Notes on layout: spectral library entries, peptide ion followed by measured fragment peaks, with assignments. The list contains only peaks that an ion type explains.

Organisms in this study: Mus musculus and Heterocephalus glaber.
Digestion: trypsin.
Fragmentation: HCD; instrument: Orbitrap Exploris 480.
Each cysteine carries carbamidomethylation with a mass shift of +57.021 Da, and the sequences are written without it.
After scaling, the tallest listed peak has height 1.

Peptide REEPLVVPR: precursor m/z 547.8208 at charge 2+
112.087[0.07] immonium R-NH3
175.120[0.22] y1
255.145[0.44] y2-NH3
269.124[0.08] b2-NH3
272.172[0.28] y2
286.150[0.09] b2
354.214[0.06] y3-NH3
356.144[0.05] int(EEP)
387.203[0.08] a3
415.195[0.30] b3
539.307[1.00] p-NH3++
625.332[0.15] b5
680.446[0.61] y6
696.404[0.12] a6
707.374[0.10] b6-NH3
724.399[0.31] b6
795.473[0.26] a7
806.442[0.07] b7-NH3
809.493[0.19] y7
823.466[0.36] b7
920.529[0.09] b8
938.530[0.25] y8
Confidence in the match: 99%

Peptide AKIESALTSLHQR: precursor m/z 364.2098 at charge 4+
110.071[0.60] immonium H
175.120[0.42] y1
187.145[0.22] int(LT-CO)
200.140[0.16] b2
215.140[0.13] int(LT)
220.622[0.42] y3++
277.165[0.31] y4++
303.178[0.39] y2
320.680[0.39] y5++
362.198[0.18] y6-H2O++
371.205[1.00] y6++
423.209[0.10] y3-NH3
427.747[0.26] y7++
440.237[0.88] y3
553.321[0.52] y4
600.338[0.16] b6
640.352[0.81] y5
741.399[0.62] y6
Confidence in the match: 99%

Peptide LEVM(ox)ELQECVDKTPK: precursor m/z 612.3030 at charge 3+
129.102[0.18] y1-H2O
147.113[0.08] y1
215.139[1.00] a2
226.156[0.07] y2-H2O
243.134[0.79] b2
244.166[0.48] y2
247.110[0.13] int(VM(ox))
277.085[0.22] int(M(ox)E)
342.199[0.09] b3
345.214[0.19] y3
358.146[0.19] int(EVM(ox)-H2O)
375.132[0.07] int(CVD)
376.153[0.36] int(EVM(ox))
390.169[0.19] int(M(ox)EL)
473.310[0.18] y4
489.241[0.13] b4
588.331[0.14] y5
609.310[0.16] y10++
618.276[0.12] b5
664.834[0.11] y11-H2O++
673.835[0.27] y11++
687.403[0.16] y6
715.351[0.26] y12-CH4SO++
747.355[0.45] y12++
796.875[0.33] y13++
829.420[0.13] y7-H2O
847.436[0.25] y7
852.417[0.09] y14-H2O++
861.407[0.15] y14++
976.474[0.36] y8
1104.535[0.34] y9
1217.618[0.14] y10
1346.661[0.13] y11
Confidence in the match: 99%

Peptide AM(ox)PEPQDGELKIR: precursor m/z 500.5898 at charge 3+
129.114[0.03] immonium R
155.083[0.03] b2-CH4SO
175.120[0.07] y1
219.080[0.19] b2
265.195[0.04] y4++
288.203[0.05] y2
341.148[0.06] int(PQD)
358.226[0.04] y6++
371.230[0.06] int(ELK)
416.300[0.05] y3
427.900[0.04] y11+++
470.767[0.04] y8-H2O++
471.260[0.06] y8-NH3++
479.769[0.05] y8++
519.289[0.05] y9-H2O++
519.787[0.05] y9-NH3++
528.296[1.00] y9++
529.384[0.09] y4
583.811[0.12] y10-H2O++
641.341[0.08] y11++
715.446[0.21] y6
830.475[0.32] y7
941.513[0.04] y8-NH3
958.534[0.14] y8
1055.584[0.48] y9
1166.610[0.02] y10-H2O
1184.641[0.02] y10
Confidence in the match: 99%